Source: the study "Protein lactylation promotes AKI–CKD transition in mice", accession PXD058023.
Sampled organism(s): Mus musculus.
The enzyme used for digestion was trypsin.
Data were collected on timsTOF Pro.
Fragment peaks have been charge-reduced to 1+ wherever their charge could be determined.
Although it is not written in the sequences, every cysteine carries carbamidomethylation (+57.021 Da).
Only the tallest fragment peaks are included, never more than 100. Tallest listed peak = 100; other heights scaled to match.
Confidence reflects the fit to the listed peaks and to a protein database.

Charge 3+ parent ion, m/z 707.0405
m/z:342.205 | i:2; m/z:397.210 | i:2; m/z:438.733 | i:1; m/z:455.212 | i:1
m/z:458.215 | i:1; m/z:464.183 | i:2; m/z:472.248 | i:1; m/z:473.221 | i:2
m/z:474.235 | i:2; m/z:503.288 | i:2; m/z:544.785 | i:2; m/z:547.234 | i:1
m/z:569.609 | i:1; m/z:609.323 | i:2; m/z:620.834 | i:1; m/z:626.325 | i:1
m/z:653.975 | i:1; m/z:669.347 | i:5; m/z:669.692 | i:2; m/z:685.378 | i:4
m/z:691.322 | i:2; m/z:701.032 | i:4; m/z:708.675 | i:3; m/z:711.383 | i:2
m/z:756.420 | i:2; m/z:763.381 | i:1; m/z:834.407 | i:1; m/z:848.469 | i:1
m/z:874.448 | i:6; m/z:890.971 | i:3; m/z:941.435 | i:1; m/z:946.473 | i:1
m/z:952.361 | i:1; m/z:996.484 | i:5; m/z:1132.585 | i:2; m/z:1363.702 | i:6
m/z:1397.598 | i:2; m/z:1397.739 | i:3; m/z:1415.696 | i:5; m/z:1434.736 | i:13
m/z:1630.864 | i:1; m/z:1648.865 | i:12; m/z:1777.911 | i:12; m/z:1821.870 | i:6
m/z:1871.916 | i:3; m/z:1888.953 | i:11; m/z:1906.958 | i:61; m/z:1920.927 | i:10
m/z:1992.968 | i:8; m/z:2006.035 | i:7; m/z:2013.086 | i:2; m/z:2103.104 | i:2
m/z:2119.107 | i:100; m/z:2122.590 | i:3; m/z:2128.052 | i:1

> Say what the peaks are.
b3: 342.205
internal-EEK[hydroxyisobutyryl]-18: 455.212
internal-EEK[hydroxyisobutyryl]: 473.221
y4: 503.288
y9(2+): 544.785
y16(3+): 669.347
b5: 685.378
parent-18(3+): 701.032
y6: 711.383
b6: 756.420
y7: 874.448
b9: 1132.585
y11: 1363.702
y12: 1434.736
y13-18: 1630.864
y13: 1648.865
y14: 1777.911
y15-18: 1888.953
y15: 1906.958
y16: 2006.035
parent: 2119.107

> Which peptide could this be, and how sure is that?
1) LVEEK[hydroxyisobutyryl]AFQTLYAHDQLK	0.90